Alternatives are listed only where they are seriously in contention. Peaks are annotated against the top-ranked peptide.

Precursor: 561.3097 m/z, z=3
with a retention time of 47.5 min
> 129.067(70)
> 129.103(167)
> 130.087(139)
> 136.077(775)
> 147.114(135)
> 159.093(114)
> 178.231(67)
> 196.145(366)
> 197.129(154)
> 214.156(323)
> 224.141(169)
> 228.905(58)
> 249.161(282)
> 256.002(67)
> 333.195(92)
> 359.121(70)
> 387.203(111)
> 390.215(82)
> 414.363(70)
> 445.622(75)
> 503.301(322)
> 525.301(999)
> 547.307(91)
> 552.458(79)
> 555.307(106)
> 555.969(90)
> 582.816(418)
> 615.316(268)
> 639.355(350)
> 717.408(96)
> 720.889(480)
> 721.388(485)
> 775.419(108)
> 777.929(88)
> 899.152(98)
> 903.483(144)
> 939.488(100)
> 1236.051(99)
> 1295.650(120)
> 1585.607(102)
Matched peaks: 147.11: y1; 333.20: y2; 390.22: y3; 503.30: y4; 525.30: y8++; 582.82: y9++; 639.36: y10++; 720.89: y11++; 129.10: y1-H2O; 130.09: y1-NH3; 224.14: b2-H2O; 387.20: b3-H2O; 615.32: b5-H2O; 214.16: a2; 555.31: precursor-H2O+++; 136.08: Y immonium; 159.09: W immonium; 721.39: y11++ isotope
Peptide: QLYIDFRKDLGWK (confident, 99%)
Formula: C80H120N20O20 | Precursor error: +5.0 ppm | Bonds covered: 8 of 12 | Protein match: Transforming growth factor beta-1 proprotein (TGFB1, P01137) | Position in protein: 297-309 | Observed mass: 1680.907 Da

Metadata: The sample was taken from Homo sapiens. Enzyme: trypsin. Spectra were acquired by HCD fragmentation.